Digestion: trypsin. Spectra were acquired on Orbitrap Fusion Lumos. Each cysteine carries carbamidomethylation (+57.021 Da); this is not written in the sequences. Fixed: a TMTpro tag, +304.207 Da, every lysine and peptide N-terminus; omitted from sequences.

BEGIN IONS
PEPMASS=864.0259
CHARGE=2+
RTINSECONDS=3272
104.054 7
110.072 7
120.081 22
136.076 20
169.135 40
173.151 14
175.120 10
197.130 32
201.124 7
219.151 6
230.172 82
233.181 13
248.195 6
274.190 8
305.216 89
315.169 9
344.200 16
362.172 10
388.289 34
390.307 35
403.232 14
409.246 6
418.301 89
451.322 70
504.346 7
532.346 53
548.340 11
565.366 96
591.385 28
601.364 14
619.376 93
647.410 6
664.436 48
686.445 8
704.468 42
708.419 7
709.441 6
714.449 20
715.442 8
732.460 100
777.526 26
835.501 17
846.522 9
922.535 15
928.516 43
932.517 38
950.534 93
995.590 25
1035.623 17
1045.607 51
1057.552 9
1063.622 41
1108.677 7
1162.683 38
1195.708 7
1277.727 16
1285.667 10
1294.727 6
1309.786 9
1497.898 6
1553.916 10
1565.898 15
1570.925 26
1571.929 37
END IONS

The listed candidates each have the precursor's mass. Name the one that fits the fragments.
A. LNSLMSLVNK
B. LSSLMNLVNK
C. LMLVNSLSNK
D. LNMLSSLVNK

The answer is A. A count of matched b and y ions gives 14 for A, 8 for B, 4 for C and 10 for D.

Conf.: secure, 99%
Peak assignments:
- 104.05: M immonium
- 201.12: int. SL
- 305.22: tag ion
- 315.17: int. NSL
- 390.31: a1
- 418.30: b1
- 451.32: y1
- 504.35: a2
- 532.35: b2
- 548.34: y2-NH3
- 565.37: y2
- 591.39: a3
- 601.36: b3-H2O
- 619.38: b3
- 647.41: y3-NH3
- 664.44: y3
- 704.47: a4
- 714.45: b4-H2O
- 715.44: b4-NH3
- 732.46: b4
- 777.53: y4
- 922.54: a6
- 932.52: b6-H2O
- 950.53: b6
- 995.59: y6
- 1035.62: a7
- 1045.61: b7-H2O
- 1063.62: b7
- 1108.68: y7
- 1162.68: b8
- 1195.71: y8